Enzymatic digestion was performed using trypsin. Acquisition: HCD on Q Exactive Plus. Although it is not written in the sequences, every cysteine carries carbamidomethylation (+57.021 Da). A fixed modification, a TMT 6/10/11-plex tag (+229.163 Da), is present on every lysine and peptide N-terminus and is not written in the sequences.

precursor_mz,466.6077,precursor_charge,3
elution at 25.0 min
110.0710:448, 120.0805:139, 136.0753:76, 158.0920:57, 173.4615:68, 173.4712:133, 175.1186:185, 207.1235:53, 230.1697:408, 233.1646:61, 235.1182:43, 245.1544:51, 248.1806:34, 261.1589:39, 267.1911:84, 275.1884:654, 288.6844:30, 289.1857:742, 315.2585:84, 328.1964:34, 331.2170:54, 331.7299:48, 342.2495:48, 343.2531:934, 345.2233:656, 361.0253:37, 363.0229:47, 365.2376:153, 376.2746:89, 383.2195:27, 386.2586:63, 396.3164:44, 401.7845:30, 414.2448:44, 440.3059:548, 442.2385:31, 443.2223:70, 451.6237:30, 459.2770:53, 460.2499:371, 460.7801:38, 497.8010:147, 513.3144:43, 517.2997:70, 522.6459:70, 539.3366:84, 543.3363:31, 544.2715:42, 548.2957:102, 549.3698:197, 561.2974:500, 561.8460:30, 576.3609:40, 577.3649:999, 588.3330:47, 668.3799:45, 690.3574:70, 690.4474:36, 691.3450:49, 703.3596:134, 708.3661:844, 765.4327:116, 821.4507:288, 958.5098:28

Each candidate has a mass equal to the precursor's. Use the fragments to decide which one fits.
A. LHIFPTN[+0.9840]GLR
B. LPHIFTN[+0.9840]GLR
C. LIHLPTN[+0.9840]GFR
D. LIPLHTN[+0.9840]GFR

B, peptide LPHIFTN[+0.9840]GLR.

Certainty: 99%
Explained peaks:
110.0710,Imm-H
120.0805,Imm-F
158.0920,y1-NH3
175.1186,y1
207.1235,internal PH-CO
230.1697,whole tag
233.1646,internal IF-CO
235.1182,internal PH
261.1589,internal IF
289.1857,b3^2
315.2585,a1
328.1964,y3-NH3
343.2531,b1
345.2233,y3
440.3059,b2
442.2385,y4-H2O
443.2223,y4-NH3
460.2499,y4
460.7801,b6-H2O^2
544.2715,y5-NH3
549.3698,a3
561.2974,y5
577.3649,b3
690.3574,y6-H2O
690.4474,b4
691.3450,y6-NH3
708.3661,y6
821.4507,y7
958.5098,y8